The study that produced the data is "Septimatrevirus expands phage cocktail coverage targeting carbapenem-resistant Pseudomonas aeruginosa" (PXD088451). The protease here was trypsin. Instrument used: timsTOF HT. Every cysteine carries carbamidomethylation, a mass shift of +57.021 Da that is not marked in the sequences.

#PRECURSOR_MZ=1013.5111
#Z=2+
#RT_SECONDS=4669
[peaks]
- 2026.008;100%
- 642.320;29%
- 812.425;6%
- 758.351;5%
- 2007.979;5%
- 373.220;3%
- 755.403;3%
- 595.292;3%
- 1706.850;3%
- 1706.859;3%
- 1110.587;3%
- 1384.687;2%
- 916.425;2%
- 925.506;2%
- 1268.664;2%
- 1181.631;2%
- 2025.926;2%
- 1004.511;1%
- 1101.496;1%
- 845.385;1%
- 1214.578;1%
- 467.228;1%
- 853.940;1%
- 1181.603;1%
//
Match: YGVFQYSAGQLGLPGDPTR [99%]
PTMs: none; Elemental formula: C92H136N24O28; Mass error: +5.9 ppm; Share of listed intensity explained: 95%; Bonds covered: 11 of 18; Neutral mass: 2025.008 Da; Peptide ends: one end was not made by the enzyme; Order taken from the database: Y1-V3, G9-Q10, P14-D16, P17-R19
Assignments:
y3 +PTR 373.220
y6 +PGD 642.320
y7 +L 755.403
y8 +G 812.425
y9 +L 925.506
y11 +GQ 1110.587
y12 +A 1181.631
y13 +S 1268.664
y16 +FQY 1706.850
y16 2+ 853.940
b4 467.228
b5 +Q 595.292
b6 +Y 758.351
b7 +S 845.385
b8 +A 916.425
b10 +GQ 1101.496
b11 +L 1214.578
b13 +GL 1384.687
parent-H2O 2+ 1004.511
parent 2026.008